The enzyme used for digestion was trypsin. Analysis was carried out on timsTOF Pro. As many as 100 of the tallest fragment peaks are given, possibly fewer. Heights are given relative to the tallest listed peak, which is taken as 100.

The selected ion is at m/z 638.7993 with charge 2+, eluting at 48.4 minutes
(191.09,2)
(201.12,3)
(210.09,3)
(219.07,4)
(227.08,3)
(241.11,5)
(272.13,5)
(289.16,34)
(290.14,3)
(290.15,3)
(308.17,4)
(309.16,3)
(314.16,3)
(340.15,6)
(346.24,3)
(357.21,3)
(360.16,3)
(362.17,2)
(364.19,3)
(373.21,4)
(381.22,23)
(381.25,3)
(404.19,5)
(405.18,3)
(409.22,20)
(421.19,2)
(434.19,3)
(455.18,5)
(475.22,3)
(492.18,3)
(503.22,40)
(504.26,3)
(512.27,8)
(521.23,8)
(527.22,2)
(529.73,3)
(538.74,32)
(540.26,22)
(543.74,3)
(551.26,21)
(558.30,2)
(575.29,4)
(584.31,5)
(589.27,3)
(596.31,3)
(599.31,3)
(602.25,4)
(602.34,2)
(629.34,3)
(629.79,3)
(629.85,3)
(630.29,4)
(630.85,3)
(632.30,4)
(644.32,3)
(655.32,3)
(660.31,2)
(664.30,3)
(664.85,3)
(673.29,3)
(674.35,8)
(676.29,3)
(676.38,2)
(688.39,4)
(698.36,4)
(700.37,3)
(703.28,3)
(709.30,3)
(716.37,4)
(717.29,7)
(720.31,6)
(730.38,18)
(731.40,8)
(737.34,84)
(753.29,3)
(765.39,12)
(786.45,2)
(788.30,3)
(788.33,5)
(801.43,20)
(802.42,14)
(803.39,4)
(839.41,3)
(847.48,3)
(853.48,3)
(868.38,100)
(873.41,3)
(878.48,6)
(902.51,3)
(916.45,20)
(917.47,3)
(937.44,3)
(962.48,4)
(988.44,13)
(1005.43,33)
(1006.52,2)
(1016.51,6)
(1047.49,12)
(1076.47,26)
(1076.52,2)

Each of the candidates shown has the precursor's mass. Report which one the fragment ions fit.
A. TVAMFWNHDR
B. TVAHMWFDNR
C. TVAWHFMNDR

Best fit: B

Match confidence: very high
Fragment annotation: b2 201.12 | y2-NH3 272.13 | y2 289.16 | int(VAH) 308.17 | y5-H2O^2 360.16 | a4 381.22 | y3 404.19 | b4 409.22 | int(HMW) 455.18 | y7^2 503.22 | a5 512.27 | y8-H2O^2 529.73 | y8^2 538.74 | b5 540.26 | y4 551.26 | int(HMWF) 602.25 | precursor-H2O^2 629.79 | precursor-NH3^2 630.29 | y5-NH3 720.31 | y5 737.34 | y6 868.38 | b7 873.41 | b8 988.44 | y7 1005.43 | y8 1076.47